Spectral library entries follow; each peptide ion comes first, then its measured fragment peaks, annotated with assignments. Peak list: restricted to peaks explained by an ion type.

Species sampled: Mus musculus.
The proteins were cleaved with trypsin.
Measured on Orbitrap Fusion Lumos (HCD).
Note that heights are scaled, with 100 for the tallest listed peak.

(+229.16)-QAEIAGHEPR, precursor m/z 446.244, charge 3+
mass=158.092;height=11 [y1-17],mass=175.119;height=76 [y1],mass=230.170;height=90 [intact tag],
mass=255.145;height=13 [y2-17],mass=272.171;height=62 [y2],mass=324.130;height=12 [internal GHE],
mass=358.228;height=36 [b1],mass=401.271;height=12 [a2],mass=429.265;height=49 [b2],
mass=530.314;height=25 [a3],mass=558.308;height=100 [b3],mass=595.294;height=28 [y5],
mass=666.331;height=27 [y6],mass=671.391;height=16 [b4]
Match probability: 99%

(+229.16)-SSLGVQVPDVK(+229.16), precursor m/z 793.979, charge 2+
mass=201.123;height=6 [internal SL],mass=213.086;height=8 [internal PD],mass=230.170;height=96 [intact tag],
mass=285.155;height=8 [internal GVQ],mass=289.207;height=11 [a1],mass=317.201;height=15 [b1],
mass=376.238;height=9 [a2],mass=376.275;height=51 [y1],mass=404.234;height=35 [b2],
mass=475.344;height=74 [y2],mass=489.322;height=14 [a3],mass=517.317;height=20 [b3],
mass=574.339;height=50 [b4],mass=645.413;height=19 [a5],mass=673.407;height=43 [b5],
mass=687.422;height=95 [y4],mass=773.472;height=14 [a6],mass=786.491;height=14 [y5],
mass=801.465;height=100 [b6],mass=872.539;height=11 [a7],mass=900.533;height=33 [b7],
mass=1070.643;height=8 [y8],mass=1112.612;height=12 [b9]
Match probability: 99%

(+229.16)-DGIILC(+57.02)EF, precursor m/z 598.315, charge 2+
mass=120.081;height=7 [F immonium],mass=133.043;height=8 [C(cam) immonium],mass=166.086;height=17 [y1],
mass=230.170;height=11 [intact tag],mass=246.127;height=2 [internal LC(+57.02)-28],mass=262.085;height=11 [internal C(+57.02)E-28],
mass=272.070;height=3 [internal C(+57.02)E-18],mass=274.121;height=3 [internal LC(+57.02)],mass=277.118;height=20 [y2-18],
mass=290.080;height=12 [internal C(+57.02)E],mass=345.197;height=6 [b1],mass=402.218;height=22 [b2],
mass=437.148;height=3 [y3-18],mass=487.307;height=37 [a3],mass=515.302;height=97 [b3],
mass=600.392;height=14 [a4],mass=628.386;height=100 [b4],mass=713.476;height=7 [a5],
mass=741.470;height=29 [b5],mass=873.506;height=5 [a6],mass=901.500;height=4 [b6]
Match probability: 99%